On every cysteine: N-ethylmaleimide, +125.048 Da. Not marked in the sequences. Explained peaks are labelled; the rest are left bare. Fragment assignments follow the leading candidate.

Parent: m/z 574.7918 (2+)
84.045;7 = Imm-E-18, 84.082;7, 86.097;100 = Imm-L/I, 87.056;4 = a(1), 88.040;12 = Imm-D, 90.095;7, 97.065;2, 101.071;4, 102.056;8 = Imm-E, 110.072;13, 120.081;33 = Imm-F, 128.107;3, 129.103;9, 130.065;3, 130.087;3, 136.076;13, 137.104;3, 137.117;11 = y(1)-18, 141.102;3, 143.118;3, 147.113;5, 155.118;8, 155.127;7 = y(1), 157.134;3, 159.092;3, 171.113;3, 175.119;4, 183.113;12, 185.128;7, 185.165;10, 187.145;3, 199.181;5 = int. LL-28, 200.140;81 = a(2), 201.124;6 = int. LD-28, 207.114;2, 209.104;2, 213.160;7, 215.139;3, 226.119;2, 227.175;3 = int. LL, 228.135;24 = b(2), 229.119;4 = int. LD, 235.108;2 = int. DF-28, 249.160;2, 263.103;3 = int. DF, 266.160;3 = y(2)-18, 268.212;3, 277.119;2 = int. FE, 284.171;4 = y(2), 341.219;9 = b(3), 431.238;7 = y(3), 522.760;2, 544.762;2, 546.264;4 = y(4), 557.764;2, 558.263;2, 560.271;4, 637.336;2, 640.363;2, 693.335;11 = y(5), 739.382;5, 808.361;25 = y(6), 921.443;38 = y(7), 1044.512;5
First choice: NLLDFDFEK(+8.01), 99%
Modifications: a heavy SILAC label on K9
Elemental formula: C47[13C]6H77N9[15N]2O17
Theoretical neutral mass: 1147.5641 Da
Precursor mass error: +4.3 ppm
Cleavages seen: 7 of 8
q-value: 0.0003
Measured neutral mass: 1147.569 Da

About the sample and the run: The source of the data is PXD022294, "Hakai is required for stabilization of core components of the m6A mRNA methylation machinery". Species sampled: Drosophila melanogaster. The sample: strain: S2R+; material: cells; silac mix: Hakai knockdown (heavy) vs lacZ control knockdown (light), forward. The enzyme used for digestion was trypsin. Setup: Q Exactive Plus, HCD.